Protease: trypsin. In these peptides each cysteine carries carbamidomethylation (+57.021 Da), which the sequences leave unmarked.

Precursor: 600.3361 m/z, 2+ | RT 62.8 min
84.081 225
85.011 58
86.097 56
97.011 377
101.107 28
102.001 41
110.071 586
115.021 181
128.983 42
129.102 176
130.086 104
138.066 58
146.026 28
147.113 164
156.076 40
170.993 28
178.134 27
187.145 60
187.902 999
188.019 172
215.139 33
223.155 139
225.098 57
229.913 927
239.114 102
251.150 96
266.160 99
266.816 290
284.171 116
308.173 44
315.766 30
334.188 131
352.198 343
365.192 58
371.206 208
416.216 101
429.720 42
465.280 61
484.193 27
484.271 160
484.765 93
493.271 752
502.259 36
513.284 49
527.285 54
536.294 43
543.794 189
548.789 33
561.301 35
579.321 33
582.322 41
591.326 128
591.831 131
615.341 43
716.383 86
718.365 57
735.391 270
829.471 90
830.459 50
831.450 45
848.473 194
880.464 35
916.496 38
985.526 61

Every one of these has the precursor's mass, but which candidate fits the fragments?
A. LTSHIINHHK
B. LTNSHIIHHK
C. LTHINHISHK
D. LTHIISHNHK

C - LTHINHISHK.

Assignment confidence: very strong, 99%
Peak assignments:
493.271 → y8²⁺
110.071 → immonium H
352.198 → b3
735.391 → y6
84.081 → immonium K-NH3
371.206 → y3
848.473 → y7
543.794 → y9²⁺
129.102 → y1-H2O
147.113 → y1
484.271 → y8-H2O²⁺
223.155 → internal HI-CO
591.831 → prec-H2O²⁺ M+1
334.188 → b3-H2O
591.326 → prec-H2O²⁺
284.171 → y2
130.086 → y1-NH3
239.114 → internal TH
266.160 → y2-H2O
251.150 → internal HI
829.471 → b7
716.383 → b6
985.526 → y8
465.280 → b4
187.145 → a2
365.192 → internal HIN
718.365 → y6-NH3
225.098 → internal SH
86.097 → immonium L/I
527.285 → b9²⁺
830.459 → y7-H2O
831.450 → y7-NH3
916.496 → b8
579.321 → b5
215.139 → b2
101.107 → immonium K